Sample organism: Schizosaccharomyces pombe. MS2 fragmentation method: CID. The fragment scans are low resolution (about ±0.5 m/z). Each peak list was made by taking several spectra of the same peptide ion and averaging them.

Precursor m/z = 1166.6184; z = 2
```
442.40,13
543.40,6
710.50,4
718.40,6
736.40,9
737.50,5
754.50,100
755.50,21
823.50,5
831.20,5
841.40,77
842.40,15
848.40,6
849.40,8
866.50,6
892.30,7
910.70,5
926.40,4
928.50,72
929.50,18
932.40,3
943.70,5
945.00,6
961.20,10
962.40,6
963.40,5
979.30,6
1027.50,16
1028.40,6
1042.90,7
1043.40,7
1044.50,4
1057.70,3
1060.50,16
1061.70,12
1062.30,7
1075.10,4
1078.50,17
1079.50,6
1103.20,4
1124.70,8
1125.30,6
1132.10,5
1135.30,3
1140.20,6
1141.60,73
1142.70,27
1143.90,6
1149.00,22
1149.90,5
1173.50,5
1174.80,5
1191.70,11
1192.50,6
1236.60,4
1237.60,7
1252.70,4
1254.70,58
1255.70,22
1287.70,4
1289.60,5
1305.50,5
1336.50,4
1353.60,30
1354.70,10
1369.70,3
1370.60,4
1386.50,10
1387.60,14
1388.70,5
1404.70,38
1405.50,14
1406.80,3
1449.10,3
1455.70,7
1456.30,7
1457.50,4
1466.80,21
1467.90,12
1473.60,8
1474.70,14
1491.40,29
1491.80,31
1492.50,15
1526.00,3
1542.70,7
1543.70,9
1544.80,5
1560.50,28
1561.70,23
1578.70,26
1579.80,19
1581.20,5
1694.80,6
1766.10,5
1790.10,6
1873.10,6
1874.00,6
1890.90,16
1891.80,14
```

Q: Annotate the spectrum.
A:
y4: 442.40
y5: 543.40
y7: 754.50
y8: 841.40
y9: 928.50
y10: 1027.50
y11: 1141.60
y12: 1254.70
y13: 1353.60
y14: 1466.80
y16: 1694.80
y17: 1766.10
b8: 866.50
b9: 979.30
b10: 1078.50
b11: 1191.70
b12: 1305.50
b13: 1404.70
b14: 1491.80
b15: 1578.70
b18: 1890.90
y8-H2O: 823.50
y12-H2O: 1236.60
y12-NH3: 1237.60
b8-H2O: 848.40
b8-NH3: 849.40
b10-H2O: 1060.50
b11-H2O: 1173.50
b12-H2O: 1287.70
b13-H2O: 1386.50
b13-NH3: 1387.60
b14-H2O: 1473.60
b14-NH3: 1474.70
y7-H2O or b7-NH3: 736.40
y7 isotope: 755.50
y8 isotope: 842.40
y9 isotope: 929.50
y10 isotope: 1028.40
b10-H2O isotope: 1061.70
b10 isotope: 1079.50
y11 isotope: 1142.70
b11 isotope: 1192.50
y12 isotope: 1255.70
y13 isotope: 1354.70
b13-NH3 isotope: 1388.70
b13 isotope: 1405.50
y14 isotope: 1467.90
b18 isotope: 1891.80

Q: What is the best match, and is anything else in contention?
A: TFGNFADILVINVSSPNTPGLR
Confidence: very strong, 99%

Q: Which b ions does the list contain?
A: b8, b9, b10, b11, b12, b13, b14, b15 and b18.